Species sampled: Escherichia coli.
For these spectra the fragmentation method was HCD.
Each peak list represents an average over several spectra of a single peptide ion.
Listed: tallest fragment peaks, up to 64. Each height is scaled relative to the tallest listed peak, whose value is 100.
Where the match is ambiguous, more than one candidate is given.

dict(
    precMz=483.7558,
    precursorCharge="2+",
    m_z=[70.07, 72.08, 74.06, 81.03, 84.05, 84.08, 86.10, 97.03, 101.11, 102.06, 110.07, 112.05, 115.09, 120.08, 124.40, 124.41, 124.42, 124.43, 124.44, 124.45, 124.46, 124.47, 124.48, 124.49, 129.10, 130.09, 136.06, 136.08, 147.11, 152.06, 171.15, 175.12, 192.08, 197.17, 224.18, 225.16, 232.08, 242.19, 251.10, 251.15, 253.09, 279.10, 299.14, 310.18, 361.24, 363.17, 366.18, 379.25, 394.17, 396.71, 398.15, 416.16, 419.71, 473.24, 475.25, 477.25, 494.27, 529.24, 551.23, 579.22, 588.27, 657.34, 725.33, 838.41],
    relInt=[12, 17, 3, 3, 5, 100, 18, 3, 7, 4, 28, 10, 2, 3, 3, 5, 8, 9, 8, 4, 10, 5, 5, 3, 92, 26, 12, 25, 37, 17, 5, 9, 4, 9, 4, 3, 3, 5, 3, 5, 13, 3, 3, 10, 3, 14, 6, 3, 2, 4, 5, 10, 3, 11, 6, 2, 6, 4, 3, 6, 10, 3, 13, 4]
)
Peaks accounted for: 147.11 (y1+ +K) | 310.18 (y2+ +Y) | 473.24 (y3+ +Y) | 588.27 (y4+ +D) | 725.33 (y5+ +H) | 363.17 (y5++) | 838.41 (y6+ +L) | 419.71 (y6++) | 242.19 (b2+ +KL) | 379.25 (b3+ +H) | 494.27 (b4+ +D) | 657.34 (b5+ +Y) | 129.10 (y1-H2O+) | 130.09 (y1-NH3+) | 224.18 (b2-H2O+) | 225.16 (b2-NH3+) | 361.24 (b3-H2O+) | 477.25 (b4-NH3+) | 101.11 (a1+) | 475.25 (prec-NH3++) | 366.18 (int. LHD) | 416.16 (int. HDY) | 529.24 (int. LHDY) | 579.22 (int. HDYY) | 84.08 (imm K-NH3) | 86.10 (imm L/I) | 110.07 (imm H) | 136.08 (imm Y)
Interpretation: KLHDYYK (prob. 0.99)
PTMs: none
Explained intensity: 67%
Protein: Large ribosomal subunit protein uL5 (rplE, P62399)
Residues: 3-9
Residues whose order the peaks leave open: none